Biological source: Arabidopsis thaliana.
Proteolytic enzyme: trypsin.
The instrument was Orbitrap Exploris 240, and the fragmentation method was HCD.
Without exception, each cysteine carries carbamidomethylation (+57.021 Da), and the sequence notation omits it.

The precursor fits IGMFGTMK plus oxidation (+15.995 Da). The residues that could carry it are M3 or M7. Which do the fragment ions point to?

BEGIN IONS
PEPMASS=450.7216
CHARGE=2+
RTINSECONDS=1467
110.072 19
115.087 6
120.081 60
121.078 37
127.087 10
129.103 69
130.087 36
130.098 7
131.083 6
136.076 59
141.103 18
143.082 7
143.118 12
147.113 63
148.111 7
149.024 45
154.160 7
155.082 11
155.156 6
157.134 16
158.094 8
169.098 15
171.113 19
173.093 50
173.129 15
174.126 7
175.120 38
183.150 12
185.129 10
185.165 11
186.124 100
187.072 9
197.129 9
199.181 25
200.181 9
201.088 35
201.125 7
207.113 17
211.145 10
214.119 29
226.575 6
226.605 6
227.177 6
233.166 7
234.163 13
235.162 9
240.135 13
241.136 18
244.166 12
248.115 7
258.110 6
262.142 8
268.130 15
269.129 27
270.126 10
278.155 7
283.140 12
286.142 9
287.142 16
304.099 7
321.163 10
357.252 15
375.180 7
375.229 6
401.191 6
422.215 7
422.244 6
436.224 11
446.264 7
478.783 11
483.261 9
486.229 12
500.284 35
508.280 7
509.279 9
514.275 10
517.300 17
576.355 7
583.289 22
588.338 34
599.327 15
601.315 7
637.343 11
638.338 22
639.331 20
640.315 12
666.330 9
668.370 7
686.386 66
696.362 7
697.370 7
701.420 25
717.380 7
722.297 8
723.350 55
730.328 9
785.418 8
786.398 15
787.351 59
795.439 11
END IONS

The modification is located at M3, i.e. IGM[+15.9949]FGTMK. A modification at M3 accounts for y2 at 278.155, y4 at 436.224 and y5 at 583.289, whereas one at M7 does not.

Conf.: 0.99
Identified fragments: {"Imm-F": 120.081, "y1-H2O": 129.103, "y1-NH3": 130.087, "a2": 143.118, "y1": 147.113, "b2": 171.113, "y2": 278.155, "y4": 436.224, "y5": 583.289, "y6-CH4SO": 666.330, "y7-CH4SO": 723.350, "y6": 730.328, "y7": 787.351}